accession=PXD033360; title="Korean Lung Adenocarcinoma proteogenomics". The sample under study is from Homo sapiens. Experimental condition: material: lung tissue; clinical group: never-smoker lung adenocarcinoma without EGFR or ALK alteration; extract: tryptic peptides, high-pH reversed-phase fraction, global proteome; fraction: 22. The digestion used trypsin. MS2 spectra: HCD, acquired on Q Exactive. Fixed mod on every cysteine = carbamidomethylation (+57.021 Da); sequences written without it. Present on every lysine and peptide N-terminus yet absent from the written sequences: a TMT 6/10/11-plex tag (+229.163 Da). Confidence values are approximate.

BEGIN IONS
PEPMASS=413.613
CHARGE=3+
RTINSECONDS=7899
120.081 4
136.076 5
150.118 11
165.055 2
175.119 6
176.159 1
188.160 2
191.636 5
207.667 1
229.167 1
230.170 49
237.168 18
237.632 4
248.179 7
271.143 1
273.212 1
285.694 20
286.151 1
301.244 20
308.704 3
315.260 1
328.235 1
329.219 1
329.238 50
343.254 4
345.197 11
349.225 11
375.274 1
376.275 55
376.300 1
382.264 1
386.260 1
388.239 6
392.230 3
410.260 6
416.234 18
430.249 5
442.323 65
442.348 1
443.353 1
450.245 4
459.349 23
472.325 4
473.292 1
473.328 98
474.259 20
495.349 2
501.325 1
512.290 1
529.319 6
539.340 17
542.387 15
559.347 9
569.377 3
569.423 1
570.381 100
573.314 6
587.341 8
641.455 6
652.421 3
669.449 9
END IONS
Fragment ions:
ion	m/z
intact tag	230.17
y2 2+	237.17
y3 2+	285.69
a1	301.24
b1	329.24
y1	376.28
b2	442.32
y2	473.33
a3	542.39
b3	570.38
a4	641.46
b4-NH3	652.42
b4	669.45
Ranked matches:
- VIQVPPK [99%]
PTMs: only the fixed ones | Molecular formula: C53[13C]8H105N11[15N]2O13 | Taxon: Homo sapiens | Order not fixed by the main ion series: none